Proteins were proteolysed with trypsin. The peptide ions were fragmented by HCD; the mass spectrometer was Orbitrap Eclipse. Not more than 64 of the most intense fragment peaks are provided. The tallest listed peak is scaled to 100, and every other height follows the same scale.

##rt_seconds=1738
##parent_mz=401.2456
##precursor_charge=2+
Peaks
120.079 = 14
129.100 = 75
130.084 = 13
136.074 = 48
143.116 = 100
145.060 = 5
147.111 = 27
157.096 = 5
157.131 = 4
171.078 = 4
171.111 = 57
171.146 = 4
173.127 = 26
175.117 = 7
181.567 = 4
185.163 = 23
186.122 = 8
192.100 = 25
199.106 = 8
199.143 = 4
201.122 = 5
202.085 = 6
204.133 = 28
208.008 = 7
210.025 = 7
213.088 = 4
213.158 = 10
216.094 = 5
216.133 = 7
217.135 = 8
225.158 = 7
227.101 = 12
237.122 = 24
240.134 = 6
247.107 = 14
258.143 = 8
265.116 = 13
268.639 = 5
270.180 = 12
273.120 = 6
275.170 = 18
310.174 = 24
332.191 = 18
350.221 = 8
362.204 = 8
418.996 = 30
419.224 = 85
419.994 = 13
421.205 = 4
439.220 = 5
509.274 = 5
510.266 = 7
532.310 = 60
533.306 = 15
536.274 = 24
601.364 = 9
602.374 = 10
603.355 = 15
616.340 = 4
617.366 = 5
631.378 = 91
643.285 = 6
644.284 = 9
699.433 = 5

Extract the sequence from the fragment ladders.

Neutral precursor mass: 800.477 Da, from m/z 401.2456 at charge 2+.

y ions in order from the C-terminus, measured from water plus a proton (19.018):
y1 147.111: +128.093 = K
y2 204.133: +57.022 = G
y3 275.170: +71.037 = A
y4 332.191: +57.021 = G
y5 419.224: +87.033 = S
y6 532.310: +113.086 = L/I
y7 631.378: +99.068 = V
From the final y ion to the full peptide (MH+): 170.11 = a gap (could be A + V, or G + L/I, in either order)

b series, N-terminal residue first, counted from a proton (1.007):
b2 171.111: +170.104 = a gap (could be A + V, or G + L/I, in either order)
b3 270.180: +99.069 = V

Together the steps give (170.104 Da)VLSGAGK, with each open stretch written as its mass. Any L could be I.

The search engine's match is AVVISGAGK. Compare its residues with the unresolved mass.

Gap 170.104 -> AV (170.106)
Peptide mass: 800.476 Da (calculated).

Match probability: 99%
Matched peaks: 143.116 [a2], 631.378 [y7], 419.224 [y5], 129.100 [y1-H2O], 532.310 [y6], 171.111 [b2], 204.133 [y2], 147.111 [y1], 173.127 [int(IS-CO)], 185.163 [int(VI-CO)], 275.170 [y3], 332.191 [y4], 130.084 [y1-NH3], 270.180 [b3], 213.158 [int(VI)], 186.122 [y2-H2O], 258.143 [y3-NH3], 273.120 [int(SGAG)], 201.122 [int(IS)], 145.060 [int(SG)], 199.143 [int(VV)]